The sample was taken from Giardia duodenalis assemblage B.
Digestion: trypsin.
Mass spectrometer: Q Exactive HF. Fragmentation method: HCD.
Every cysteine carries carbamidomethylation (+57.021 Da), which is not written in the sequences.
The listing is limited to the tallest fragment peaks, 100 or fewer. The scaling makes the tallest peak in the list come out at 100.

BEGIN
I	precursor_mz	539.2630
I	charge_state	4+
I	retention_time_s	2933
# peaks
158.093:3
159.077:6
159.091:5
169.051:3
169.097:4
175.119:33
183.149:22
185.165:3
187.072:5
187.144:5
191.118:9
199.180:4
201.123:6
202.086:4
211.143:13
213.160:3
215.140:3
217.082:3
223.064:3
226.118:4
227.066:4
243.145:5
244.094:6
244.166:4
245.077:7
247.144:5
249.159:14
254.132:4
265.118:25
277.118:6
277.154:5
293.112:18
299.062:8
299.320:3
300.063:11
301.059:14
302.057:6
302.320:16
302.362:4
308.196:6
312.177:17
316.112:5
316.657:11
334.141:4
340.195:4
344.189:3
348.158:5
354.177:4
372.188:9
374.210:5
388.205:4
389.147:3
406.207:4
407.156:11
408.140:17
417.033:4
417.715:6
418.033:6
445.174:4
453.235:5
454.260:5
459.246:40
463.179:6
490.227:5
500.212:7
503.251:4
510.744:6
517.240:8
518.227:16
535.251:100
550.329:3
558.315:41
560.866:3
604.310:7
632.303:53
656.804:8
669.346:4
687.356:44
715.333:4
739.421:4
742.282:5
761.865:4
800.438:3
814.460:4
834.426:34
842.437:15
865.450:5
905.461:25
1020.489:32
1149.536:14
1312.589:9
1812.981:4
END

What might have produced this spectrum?
1) KNEYPPLYEDAFEVFHR 0.99

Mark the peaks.
175.119 is y1, 312.177 is y2, 459.246 is y3, 558.315 is y4, 687.356 is y5, 834.426 is y6, 417.715 is y6(2+), 905.461 is y7, 453.235 is y7(2+), 1020.489 is y8, 510.744 is y8(2+), 1149.536 is y9, 1312.589 is y10, 656.804 is y10(2+), 761.865 is y12(2+), 243.145 is b2, 372.188 is b3, 535.251 is b4, 632.303 is b5, 316.657 is b5(2+), 842.437 is b7, 503.251 is b8(2+), 158.093 is y1-NH3, 669.346 is y5-H2O, 226.118 is b2-NH3, 354.177 is b3-H2O, 517.240 is b4-H2O, 518.227 is b4-NH3, 604.310 is a5, 159.077 is internal-DA-CO, 183.149 is internal-PL-CO, 187.072 is internal-DA, 211.143 is internal-PL, 217.082 is internal-ED-CO, 227.066 is internal-ED-H2O, 244.094 is internal-NE, 245.077 is internal-ED, 247.144 is internal-VF, 249.159 is internal-LY-CO, 265.118 is internal-EY-CO, 277.118 is internal-FE, 277.154 is internal-LY, 293.112 is internal-EY, 308.196 is internal-PPL, 316.112 is internal-EDA, 334.141 is internal-DAF, 348.158 is internal-AFE, 374.210 is internal-PLY, 389.147 is internal-NEY-H2O, 407.156 is internal-NEY, 408.140 is internal-YED, 463.179 is internal-EDAF, 715.333 is internal-PPLYED

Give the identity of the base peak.
The signal at m/z 535.251 is annotated b4: the first 4 residues (KNEY), charge 1+.

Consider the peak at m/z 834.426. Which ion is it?
That peak, m/z 834.426, is y6: the last 6 residues (FEVFHR), charge 1+.